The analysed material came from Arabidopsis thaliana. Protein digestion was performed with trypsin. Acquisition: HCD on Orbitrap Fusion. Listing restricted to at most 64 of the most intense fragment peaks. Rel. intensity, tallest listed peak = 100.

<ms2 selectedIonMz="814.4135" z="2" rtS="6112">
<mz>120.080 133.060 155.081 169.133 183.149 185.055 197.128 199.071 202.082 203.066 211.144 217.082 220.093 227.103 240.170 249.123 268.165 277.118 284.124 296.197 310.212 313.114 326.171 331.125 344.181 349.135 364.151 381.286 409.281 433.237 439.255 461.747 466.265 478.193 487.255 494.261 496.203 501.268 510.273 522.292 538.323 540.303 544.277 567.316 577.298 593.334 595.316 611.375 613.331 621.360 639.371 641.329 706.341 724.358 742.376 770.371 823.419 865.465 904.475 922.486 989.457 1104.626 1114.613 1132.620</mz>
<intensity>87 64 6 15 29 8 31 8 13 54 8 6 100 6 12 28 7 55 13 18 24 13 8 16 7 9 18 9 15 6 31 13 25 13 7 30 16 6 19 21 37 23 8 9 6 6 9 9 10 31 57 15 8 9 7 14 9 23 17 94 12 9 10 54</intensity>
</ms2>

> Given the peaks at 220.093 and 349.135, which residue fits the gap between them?
Observed difference: 129.042. Matching residue: glutamate (E). Residue mass: 129.043.

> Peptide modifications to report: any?
None to report.

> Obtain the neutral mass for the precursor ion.
Subtract 1.00728 from the m/z and multiply the result by 2: 1626.812 Da.

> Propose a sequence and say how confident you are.
1. VPVLETPEGPIFESN, probability 98%

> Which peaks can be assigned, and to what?
imm. F (120.080), y1 (133.060), int(GP) (155.081), a2 (169.133), int(PI-CO) (183.149), b2 (197.128), int(ES-H2O) (199.071), y2-H2O (202.082), y2-NH3 (203.066), int(PI) (211.144), int(ES) (217.082), y2 (220.093), int(PE) (227.103), int(FE-CO) (249.123), int(GPI) (268.165), int(FE) (277.118), int(PEG) (284.124), b3 (296.197), int(PVL) (310.212), int(LET-H2O) (326.171), y3-H2O (331.125), int(LET) (344.181), y3 (349.135), int(FES) (364.151), a4 (381.286), b4 (409.281), int(PVLE) (439.255), y4-H2O (478.193), int(PIFE) (487.255), int(PEGPI) (494.261), y4 (496.203), b5 (538.323), int(PVLET) (540.303), a6 (611.375), b6-H2O (621.360), b6 (639.371), int(PEGPIF) (641.329), y6 (706.341), b8 (865.465), b9-H2O (904.475), b9 (922.486), y9 (989.457), a11 (1104.626), b11-H2O (1114.613), b11 (1132.620)

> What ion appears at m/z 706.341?
At m/z 706.341: y6, corresponding to the last 6 residues (PIFESN), charge 1+.